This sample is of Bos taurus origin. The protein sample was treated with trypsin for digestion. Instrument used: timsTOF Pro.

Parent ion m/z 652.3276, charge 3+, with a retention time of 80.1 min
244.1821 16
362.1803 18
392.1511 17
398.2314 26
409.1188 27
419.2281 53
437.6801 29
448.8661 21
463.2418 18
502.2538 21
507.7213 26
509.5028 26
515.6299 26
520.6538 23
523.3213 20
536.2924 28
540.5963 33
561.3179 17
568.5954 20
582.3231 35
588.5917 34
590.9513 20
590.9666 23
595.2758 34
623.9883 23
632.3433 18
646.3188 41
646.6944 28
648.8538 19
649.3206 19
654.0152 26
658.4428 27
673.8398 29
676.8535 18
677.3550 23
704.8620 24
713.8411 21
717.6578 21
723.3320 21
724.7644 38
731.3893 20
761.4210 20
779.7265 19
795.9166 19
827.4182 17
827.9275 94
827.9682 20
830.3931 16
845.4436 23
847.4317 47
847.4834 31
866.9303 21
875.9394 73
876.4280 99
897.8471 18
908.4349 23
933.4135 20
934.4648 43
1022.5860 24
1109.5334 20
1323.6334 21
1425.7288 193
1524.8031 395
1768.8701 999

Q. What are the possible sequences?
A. {"SVDEVFDEVVKIFDKEG": "99%"}

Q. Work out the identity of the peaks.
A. 582.32 = y10²⁺, 595.28 = y5, 646.32 = prec-H2O³⁺, 704.86 = y12-NH3²⁺, 827.42 = y14²⁺, 866.93 = b15-H2O²⁺, 875.94 = b15²⁺, 876.43 = y15-NH3²⁺, 934.46 = y16²⁺, 1425.73 = y12, 1524.80 = y13, 1768.87 = y15

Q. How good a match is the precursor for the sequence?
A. Error in ppm: +2.0 (calculated m/z 652.3263).

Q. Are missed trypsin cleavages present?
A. 2, namely after K11 and K15.